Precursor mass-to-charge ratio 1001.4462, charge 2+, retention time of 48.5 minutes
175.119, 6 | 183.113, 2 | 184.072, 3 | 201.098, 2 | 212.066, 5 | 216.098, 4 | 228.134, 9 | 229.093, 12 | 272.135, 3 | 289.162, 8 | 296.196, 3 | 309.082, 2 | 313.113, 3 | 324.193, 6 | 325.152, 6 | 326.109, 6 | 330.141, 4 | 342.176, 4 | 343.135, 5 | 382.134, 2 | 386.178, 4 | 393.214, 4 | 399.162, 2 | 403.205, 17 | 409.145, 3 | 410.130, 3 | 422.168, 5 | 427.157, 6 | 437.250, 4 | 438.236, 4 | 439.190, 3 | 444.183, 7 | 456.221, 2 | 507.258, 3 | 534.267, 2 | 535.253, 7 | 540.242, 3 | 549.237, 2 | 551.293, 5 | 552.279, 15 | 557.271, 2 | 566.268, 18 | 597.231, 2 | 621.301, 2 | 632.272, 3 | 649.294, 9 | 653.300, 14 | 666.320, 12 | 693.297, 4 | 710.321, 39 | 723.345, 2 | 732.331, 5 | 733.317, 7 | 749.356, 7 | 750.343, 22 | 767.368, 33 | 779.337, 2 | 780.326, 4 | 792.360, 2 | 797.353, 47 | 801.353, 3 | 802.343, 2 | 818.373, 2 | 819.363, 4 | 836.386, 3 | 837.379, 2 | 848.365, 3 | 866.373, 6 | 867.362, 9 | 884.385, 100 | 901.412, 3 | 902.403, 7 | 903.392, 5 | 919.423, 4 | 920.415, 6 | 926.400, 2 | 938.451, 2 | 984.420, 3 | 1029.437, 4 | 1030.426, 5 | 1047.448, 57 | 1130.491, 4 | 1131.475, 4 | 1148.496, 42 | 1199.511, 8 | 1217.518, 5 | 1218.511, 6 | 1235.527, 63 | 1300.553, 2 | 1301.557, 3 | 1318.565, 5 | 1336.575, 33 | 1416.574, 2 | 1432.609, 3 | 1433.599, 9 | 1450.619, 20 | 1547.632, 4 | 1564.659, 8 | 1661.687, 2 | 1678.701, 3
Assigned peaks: 175.119: y1, 183.113: a2, 201.098: internal-NN-28, 216.098: internal-NT, 228.134: internal-IN, 229.093: internal-NN, 272.135: y2-17, 289.162: y2, 296.196: a3, 324.193: b3, 330.141: internal-NNT, 342.176: internal-INN, 343.135: internal-NNN, 386.178: y3-17, 403.205: y3, 422.168: internal-GSYN, 438.236: b4, 444.183: internal-NNNT, 456.221: internal-INNN, 534.267: b5-18, 535.253: b5-17, 549.237: y4-17, 552.279: b5, 566.268: y4, 649.294: b6-17, 653.300: y5, 666.320: b6, 693.297: y6-17, 710.321: y6, 749.356: b7-18, 750.343: b7-17, 767.368: b7, 779.337: y7-18, 780.326: y7-17, 797.353: y7, 836.386: b8-18, 837.379: b8-17, 866.373: y8-18, 867.362: y8-17, 884.385: y8, 1029.437: y9-18, 1030.426: y9-17, 1047.448: y9, 1130.491: y10-18, 1131.475: y10-17, 1148.496: y10, 1217.518: y11-18, 1218.511: y11-17, 1235.527: y11, 1318.565: y12-18, 1336.575: y12, 1432.609: y13-18, 1433.599: y13-17, 1450.619: y13, 1547.632: y14-17, 1564.659: y14, 1661.687: y15-17, 1678.701: y15
Matches:
1. (pyro)-QVINNNTSTYSSGSYNNR	99%
Molecular formula: C82H124N26O33; Theoretical neutral mass: 2000.8824 Da; Organism: Segatella baroniae; Order taken from the database: Q1-I3

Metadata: The sample under study is from Segatella baroniae B14. Recorded for this sample: strain: B14; material: cells; medium: M2-B. Peptides were produced with trypsin as the protease. Instrument and fragmentation method: Q Exactive HF, HCD.